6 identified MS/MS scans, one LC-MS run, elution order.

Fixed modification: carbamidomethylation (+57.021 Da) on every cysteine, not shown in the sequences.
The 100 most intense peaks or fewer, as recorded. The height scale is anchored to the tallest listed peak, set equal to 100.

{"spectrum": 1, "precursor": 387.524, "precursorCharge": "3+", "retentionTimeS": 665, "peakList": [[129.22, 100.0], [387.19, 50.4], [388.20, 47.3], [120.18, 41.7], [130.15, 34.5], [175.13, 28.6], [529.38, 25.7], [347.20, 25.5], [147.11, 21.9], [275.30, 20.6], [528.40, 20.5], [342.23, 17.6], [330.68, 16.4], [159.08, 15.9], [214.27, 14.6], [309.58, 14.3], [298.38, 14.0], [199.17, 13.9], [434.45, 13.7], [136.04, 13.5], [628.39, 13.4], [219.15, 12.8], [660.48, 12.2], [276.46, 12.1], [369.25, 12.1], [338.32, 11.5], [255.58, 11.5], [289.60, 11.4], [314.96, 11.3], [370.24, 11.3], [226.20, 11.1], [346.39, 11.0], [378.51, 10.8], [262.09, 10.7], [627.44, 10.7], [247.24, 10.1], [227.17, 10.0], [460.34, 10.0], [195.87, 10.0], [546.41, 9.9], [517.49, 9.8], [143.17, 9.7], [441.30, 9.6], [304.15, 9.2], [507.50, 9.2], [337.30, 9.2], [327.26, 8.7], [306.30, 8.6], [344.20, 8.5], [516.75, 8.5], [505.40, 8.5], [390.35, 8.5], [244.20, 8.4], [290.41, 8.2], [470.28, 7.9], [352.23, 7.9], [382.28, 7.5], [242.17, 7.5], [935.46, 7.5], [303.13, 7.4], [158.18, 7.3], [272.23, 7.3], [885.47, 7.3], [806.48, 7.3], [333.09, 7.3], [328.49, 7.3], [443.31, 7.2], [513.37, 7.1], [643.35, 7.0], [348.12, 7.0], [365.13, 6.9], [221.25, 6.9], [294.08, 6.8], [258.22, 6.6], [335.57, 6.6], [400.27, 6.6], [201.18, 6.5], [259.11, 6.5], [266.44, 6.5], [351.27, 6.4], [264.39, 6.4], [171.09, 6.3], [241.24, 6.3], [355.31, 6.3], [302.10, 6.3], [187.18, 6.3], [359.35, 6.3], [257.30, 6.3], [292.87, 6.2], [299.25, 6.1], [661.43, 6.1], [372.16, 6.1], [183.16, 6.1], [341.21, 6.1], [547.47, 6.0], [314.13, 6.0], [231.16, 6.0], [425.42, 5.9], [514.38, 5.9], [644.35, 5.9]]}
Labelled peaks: {"129.22": "y1-H2O", "147.11": "y1", "159.08": "immonium W", "226.20": "b2", "258.22": "y2-NH3", "275.30": "y2", "327.26": "a3", "346.39": "y5 2+", "355.31": "b3", "390.35": "y3", "470.28": "b4", "505.40": "y4", "516.75": "y8 2+", "806.48": "y6", "935.46": "y7"}
Shortlist:
#1 KPEDWDDKK, confident
Protein: Calreticulin (A0A913X949); Species: Exaiptasia diaphana

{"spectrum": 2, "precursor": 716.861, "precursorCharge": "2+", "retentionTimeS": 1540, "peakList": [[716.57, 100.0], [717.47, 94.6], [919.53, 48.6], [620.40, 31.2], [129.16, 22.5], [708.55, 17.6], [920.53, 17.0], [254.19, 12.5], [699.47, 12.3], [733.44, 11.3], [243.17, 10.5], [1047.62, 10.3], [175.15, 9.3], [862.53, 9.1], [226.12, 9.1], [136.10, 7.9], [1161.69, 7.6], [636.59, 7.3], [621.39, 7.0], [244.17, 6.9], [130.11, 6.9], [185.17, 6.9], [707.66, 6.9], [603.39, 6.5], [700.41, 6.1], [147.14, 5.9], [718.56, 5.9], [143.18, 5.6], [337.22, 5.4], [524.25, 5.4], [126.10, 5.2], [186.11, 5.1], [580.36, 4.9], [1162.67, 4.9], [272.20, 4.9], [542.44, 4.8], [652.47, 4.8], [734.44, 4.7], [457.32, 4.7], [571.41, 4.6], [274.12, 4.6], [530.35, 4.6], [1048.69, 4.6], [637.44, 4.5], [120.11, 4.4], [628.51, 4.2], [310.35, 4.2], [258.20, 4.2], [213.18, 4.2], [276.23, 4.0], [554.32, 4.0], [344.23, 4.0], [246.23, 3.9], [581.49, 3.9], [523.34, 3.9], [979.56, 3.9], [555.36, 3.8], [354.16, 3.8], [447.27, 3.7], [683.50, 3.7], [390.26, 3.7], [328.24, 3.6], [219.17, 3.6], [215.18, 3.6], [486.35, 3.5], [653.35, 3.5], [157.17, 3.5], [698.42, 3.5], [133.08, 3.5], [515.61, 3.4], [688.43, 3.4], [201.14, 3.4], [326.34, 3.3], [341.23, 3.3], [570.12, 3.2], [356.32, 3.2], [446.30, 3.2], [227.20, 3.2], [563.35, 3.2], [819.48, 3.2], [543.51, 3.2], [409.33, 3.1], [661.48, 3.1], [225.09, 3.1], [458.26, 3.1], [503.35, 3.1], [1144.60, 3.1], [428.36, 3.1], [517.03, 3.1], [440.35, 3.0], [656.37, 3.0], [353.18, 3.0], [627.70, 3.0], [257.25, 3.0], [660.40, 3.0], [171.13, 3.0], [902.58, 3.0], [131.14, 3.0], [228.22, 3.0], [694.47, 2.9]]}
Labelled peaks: {"136.10": "immonium Y", "157.17": "y1-H2O", "175.15": "y1", "246.23": "y2", "254.19": "b2-H2O", "272.20": "b2", "409.33": "y3", "486.35": "a4", "523.34": "y4", "554.32": "b5-NH3", "571.41": "b5", "603.39": "y5-NH3", "620.40": "y5", "621.39": "y5 isotope", "733.44": "y6", "734.44": "y6 isotope", "862.53": "y7", "902.58": "y8-NH3", "919.53": "y8", "920.53": "y8 isotope", "1047.62": "y9", "1048.69": "y9 isotope", "1144.60": "y10-NH3", "1161.69": "y10", "1162.67": "y10 isotope"}
Shortlist:
#1 [Acetyl]-TQNKGEIPNYAR, confident
Protein: Mitochondrial 2-oxoglutarate/malate carrier protein (A0A913Y4E3); Species: Exaiptasia diaphana

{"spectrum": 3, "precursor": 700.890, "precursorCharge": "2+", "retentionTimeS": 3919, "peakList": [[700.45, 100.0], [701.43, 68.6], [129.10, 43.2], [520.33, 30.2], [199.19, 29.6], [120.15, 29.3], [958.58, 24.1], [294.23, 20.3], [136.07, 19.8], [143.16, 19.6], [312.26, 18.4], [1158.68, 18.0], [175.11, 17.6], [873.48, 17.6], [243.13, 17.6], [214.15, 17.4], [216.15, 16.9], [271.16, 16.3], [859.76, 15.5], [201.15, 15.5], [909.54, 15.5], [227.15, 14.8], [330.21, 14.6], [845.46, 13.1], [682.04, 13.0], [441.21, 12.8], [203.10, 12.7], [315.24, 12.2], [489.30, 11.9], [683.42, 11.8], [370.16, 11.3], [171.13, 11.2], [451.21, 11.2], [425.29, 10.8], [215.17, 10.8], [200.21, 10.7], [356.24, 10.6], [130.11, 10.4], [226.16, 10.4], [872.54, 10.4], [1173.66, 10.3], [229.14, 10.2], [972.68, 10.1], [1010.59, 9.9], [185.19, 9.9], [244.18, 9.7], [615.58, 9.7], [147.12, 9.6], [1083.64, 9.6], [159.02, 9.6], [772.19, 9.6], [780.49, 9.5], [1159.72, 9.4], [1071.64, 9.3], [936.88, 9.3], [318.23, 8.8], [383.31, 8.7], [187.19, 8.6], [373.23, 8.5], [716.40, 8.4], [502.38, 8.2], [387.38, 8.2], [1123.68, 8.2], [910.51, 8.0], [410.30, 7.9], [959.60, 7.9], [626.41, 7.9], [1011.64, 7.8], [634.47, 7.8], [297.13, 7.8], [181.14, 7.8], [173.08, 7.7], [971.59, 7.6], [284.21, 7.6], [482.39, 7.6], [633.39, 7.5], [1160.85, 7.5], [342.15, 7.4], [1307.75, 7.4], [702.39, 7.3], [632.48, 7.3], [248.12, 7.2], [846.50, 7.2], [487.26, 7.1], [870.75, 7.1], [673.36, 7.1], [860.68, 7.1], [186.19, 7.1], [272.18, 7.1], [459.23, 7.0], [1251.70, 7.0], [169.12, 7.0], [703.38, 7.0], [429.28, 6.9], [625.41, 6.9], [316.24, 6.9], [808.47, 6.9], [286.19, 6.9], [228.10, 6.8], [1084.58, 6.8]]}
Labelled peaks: {"175.11": "y1", "226.16": "b2-NH3", "243.13": "b2", "271.16": "y2-NH3", "330.21": "b3", "387.38": "y3", "425.29": "b4-H2O", "502.38": "y4", "716.40": "y6", "845.46": "y7", "846.50": "y7 isotope", "958.58": "y8", "959.60": "y8 isotope", "1071.64": "y9", "1158.68": "y10", "1159.72": "y10 isotope"}
Shortlist:
#1 NQSLLETLDVLR, confident
Protein: ELMO domain-containing protein (A0A913XVP0); Species: Exaiptasia diaphana

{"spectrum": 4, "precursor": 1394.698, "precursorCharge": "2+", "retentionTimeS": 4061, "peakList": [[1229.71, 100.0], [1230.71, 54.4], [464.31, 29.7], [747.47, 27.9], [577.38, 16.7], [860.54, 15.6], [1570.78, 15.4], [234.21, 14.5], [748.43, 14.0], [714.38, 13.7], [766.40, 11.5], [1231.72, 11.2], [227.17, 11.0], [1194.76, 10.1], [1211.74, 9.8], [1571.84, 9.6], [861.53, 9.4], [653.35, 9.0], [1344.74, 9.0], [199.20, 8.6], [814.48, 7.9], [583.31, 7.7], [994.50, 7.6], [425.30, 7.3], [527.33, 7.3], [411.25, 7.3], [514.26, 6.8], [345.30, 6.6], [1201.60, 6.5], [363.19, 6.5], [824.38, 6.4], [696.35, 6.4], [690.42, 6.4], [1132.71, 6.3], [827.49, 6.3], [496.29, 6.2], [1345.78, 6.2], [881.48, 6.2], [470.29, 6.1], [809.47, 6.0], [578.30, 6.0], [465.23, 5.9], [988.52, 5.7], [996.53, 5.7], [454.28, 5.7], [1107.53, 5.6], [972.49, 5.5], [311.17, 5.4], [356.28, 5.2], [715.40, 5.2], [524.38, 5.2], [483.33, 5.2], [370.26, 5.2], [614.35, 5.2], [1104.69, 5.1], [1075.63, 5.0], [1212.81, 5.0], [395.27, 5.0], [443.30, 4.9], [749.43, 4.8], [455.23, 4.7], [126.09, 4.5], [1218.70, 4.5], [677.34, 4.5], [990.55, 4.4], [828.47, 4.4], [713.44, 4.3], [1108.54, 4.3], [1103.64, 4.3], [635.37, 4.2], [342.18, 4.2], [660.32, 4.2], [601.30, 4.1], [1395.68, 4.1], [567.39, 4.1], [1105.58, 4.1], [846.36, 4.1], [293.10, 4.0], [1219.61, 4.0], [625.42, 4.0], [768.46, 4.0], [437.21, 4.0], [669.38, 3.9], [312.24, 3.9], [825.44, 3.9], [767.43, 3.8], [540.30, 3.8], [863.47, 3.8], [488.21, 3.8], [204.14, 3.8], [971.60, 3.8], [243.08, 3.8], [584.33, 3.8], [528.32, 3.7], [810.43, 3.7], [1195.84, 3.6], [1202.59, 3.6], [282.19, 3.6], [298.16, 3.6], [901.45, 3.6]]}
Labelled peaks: {"199.20": "a2", "227.17": "b2", "234.21": "y2", "345.30": "y3-H2O", "356.28": "b3", "363.19": "y3", "425.30": "b4-H2O", "443.30": "b4", "464.31": "y4", "465.23": "y4 isotope", "514.26": "a5", "524.38": "b5-H2O", "577.38": "y5", "578.30": "y5 isotope", "690.42": "y6", "696.35": "b7-H2O", "714.38": "b7", "715.40": "b7 isotope", "747.47": "y7", "748.43": "y7 isotope", "809.47": "b8-H2O", "810.43": "b8-H2O isotope", "827.49": "b8", "860.54": "y8", "861.53": "y8 isotope", "971.60": "y9-NH3", "972.49": "b9-H2O", "988.52": "y9", "990.55": "b9", "1075.63": "y10", "1104.69": "b10", "1105.58": "b10 isotope", "1132.71": "y11", "1201.60": "b11-NH3", "1202.59": "b11-NH3 isotope", "1211.74": "y12-H2O", "1212.81": "y12-H2O isotope", "1218.70": "b11", "1219.61": "b11 isotope", "1229.71": "y12", "1230.71": "y12 isotope", "1344.74": "y13", "1345.78": "y13 isotope", "1570.78": "y15", "1571.84": "y15 isotope"}
Shortlist:
#1 LLESVGDLYNNPEDPGSQLGLITESK, confident
Protein: Talin (A0A913YQ65); Species: Exaiptasia diaphana

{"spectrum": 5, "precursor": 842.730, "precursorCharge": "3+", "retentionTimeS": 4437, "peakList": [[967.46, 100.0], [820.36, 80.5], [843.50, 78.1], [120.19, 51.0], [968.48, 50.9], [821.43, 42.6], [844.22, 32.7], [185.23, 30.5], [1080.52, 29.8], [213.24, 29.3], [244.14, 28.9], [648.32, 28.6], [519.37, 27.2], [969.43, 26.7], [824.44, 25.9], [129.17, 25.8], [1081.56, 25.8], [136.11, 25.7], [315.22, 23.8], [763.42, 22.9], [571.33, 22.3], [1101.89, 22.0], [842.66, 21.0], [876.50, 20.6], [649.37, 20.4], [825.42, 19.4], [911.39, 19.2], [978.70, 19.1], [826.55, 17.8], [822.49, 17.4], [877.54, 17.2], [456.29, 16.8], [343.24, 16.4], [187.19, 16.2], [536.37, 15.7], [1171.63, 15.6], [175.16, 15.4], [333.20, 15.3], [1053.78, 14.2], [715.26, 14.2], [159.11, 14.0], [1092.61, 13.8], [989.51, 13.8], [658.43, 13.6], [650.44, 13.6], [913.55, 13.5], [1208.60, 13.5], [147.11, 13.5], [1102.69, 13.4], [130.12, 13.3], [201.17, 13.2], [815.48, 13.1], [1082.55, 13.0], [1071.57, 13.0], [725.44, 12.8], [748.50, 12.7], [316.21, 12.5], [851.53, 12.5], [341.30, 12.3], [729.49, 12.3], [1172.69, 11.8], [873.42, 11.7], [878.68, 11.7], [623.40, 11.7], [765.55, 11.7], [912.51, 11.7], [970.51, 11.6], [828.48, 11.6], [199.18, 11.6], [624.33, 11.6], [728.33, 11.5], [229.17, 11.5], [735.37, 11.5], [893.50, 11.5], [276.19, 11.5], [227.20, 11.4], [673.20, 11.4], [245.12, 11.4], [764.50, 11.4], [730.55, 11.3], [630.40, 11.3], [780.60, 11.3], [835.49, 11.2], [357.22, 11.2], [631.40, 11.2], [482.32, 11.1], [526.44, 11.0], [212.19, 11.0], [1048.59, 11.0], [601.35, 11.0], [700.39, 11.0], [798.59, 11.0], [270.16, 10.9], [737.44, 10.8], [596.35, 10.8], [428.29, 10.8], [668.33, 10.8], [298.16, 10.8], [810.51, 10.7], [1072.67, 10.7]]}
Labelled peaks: {"120.19": "immonium F", "129.17": "b2", "136.11": "immonium Y", "175.16": "y1", "244.14": "b3", "315.22": "y3-H2O or a4", "333.20": "y3", "343.24": "b4", "428.29": "a5", "456.29": "b5", "519.37": "y5", "571.33": "b6", "648.32": "y6", "668.33": "b7", "725.44": "b8", "763.42": "y7", "764.50": "y7 isotope", "780.60": "b15 2+", "820.36": "y8", "821.43": "y8 isotope", "824.44": "b9", "893.50": "b10-H2O", "967.46": "y9", "968.48": "y9 isotope", "978.70": "y18 2+", "1080.52": "y10", "1081.56": "y10 isotope", "1092.61": "y20 2+", "1171.63": "b12", "1172.69": "b12 isotope", "1208.60": "y11"}
Shortlist:
#1 AGDVLDPGVSPYFQIFGDEGETGR, confident

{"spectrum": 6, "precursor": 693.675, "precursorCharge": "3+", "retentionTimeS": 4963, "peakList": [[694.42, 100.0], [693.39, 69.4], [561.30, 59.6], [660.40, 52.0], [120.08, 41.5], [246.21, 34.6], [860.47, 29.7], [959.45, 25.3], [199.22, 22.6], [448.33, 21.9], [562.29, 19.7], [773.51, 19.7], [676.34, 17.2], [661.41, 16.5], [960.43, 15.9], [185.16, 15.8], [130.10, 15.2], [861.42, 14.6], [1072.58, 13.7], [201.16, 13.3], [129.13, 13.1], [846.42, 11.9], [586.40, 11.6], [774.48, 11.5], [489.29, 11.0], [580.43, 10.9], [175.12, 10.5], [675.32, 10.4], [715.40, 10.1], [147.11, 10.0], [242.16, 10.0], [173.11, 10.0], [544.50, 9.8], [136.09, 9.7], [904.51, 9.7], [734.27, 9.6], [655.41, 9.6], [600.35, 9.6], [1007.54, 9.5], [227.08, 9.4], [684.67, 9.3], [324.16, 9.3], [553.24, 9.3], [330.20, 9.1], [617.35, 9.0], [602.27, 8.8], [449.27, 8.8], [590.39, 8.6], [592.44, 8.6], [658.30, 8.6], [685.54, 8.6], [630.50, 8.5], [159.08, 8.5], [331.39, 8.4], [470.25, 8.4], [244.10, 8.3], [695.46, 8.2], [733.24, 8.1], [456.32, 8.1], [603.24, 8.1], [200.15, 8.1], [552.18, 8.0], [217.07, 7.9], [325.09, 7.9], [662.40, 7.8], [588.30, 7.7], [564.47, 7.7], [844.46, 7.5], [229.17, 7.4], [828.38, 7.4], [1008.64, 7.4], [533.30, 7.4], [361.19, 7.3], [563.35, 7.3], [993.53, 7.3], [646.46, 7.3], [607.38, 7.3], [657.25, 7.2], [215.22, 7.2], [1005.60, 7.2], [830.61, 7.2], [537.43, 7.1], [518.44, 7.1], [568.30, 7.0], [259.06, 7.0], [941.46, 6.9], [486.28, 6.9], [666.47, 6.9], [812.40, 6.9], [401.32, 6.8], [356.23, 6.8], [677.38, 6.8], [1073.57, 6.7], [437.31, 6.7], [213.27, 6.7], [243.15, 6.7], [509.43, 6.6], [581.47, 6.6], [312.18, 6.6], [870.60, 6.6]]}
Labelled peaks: {"120.08": "immonium F", "175.12": "y1", "199.22": "a2", "227.08": "b2", "246.21": "y2", "361.19": "y3", "448.33": "y4", "449.27": "y4 isotope", "561.30": "y5", "562.29": "y5 isotope", "568.30": "b5-H2O", "586.40": "b5", "660.40": "y6", "661.41": "y6 isotope", "715.40": "b6", "773.51": "y7", "774.48": "y7 isotope", "844.46": "b7", "860.47": "y8", "861.42": "y8 isotope", "941.46": "b8-H2O", "959.45": "b8", "960.43": "b8 isotope", "1007.54": "y9", "1008.64": "y9 isotope", "1072.58": "b9", "1073.57": "b9 isotope"}
Shortlist:
#1 LIDDEEEDLFSLVISDAR, confident
Protein: non-specific serine/threonine protein kinase (A0A913YCT5); Species: Exaiptasia diaphana

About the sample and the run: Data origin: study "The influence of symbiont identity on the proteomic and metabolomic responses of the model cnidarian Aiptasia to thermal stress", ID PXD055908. The sample comes from Exaiptasia diaphana. Experimental condition: material: host tissue fraction (symbionts removed). Protein digestion was performed with trypsin. The fragmentation method was HCD, and the measurements were made on Orbitrap Fusion Lumos. Fragment m/z values are accurate only to about 0.5.